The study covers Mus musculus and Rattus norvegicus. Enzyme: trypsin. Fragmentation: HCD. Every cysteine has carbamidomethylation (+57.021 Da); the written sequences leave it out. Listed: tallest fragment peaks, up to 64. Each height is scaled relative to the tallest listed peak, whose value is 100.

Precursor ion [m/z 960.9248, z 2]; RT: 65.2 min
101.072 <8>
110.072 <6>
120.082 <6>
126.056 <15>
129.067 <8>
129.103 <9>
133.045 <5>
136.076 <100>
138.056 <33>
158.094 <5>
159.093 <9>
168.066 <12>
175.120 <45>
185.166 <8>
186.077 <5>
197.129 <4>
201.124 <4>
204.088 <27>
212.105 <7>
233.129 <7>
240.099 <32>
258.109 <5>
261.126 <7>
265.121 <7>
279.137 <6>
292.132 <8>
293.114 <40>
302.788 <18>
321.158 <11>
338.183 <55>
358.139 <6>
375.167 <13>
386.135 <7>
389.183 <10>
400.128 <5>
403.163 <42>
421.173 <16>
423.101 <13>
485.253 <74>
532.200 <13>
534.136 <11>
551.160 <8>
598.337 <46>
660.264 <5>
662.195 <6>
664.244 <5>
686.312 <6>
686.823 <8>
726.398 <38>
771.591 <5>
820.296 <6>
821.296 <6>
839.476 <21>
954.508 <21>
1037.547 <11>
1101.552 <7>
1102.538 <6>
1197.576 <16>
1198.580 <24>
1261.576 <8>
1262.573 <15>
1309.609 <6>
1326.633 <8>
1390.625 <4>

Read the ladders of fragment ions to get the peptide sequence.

With m/z 960.9248 and charge 2+, the precursor has a neutral mass of 1919.835 Da.

The y ladder begins at 19.018 (water plus a proton) and is read from the C-terminus:
y1 175.120: +156.102 = R
y2 338.183: +163.063 = Y
y3 485.253: +147.070 = F
y4 598.337: +113.084 = L/I
y5 726.398: +128.061 = Q
y6 839.476: +113.078 = L/I
y7 954.508: +115.032 = D
y8 1101.552: +147.044 = M(+15.99)
y9 1261.576: +160.024 = C(+57.02)
Between the last y ion and the whole peptide (MH+): 659.27 = unidentified residues

Take a proton (1.007) as the start and read the b series from the N-terminus:
b? 240.099: +239.092 = unidentified residues
b? 403.163: +163.064 = Y
b? 660.264: +257.101 = maybe A + W, or C(+57.02) + P, or E + Q; order not shown
b? 820.296: +160.032 = C(+57.02)

That gives {239.092}Y{257.101}CM(ox)DLQLFYR; these steps do not settle the rest. L stands for leucine or isoleucine, which have the same mass.

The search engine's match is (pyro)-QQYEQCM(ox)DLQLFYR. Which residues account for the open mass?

239.092 = (pyro)-QQ (calculated 239.091)
257.101 = EQ (calculated 257.101)
Calculated mass 1919.818 Da; observed 1919.835 Da.

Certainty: firm, 99%
Identified fragments: 175.120 y1 | 338.183 y2 | 485.253 y3 | 598.337 y4 | 726.398 y5 | 839.476 y6 | 954.508 y7 | 1101.552 y8 | 1261.576 y9 | 240.099 b2 | 403.163 b3 | 660.264 b5 | 820.296 b6 | 158.094 y1-NH3 | 321.158 y2-NH3 | 1037.547 y8-CH4SO | 1197.576 y9-CH4SO | 686.312 y10-H2O^2 | 386.135 b3-NH3 | 212.105 a2 | 375.167 a3 | 258.109 internal EQ | 265.121 internal YE-CO | 292.132 internal QY | 293.114 internal YE | 421.173 internal QYE | 423.101 internal CM(ox)D | 551.160 internal QCM(ox)D | 101.072 immonium Q | 120.082 immonium F | 133.045 immonium C(cam) | 136.076 immonium Y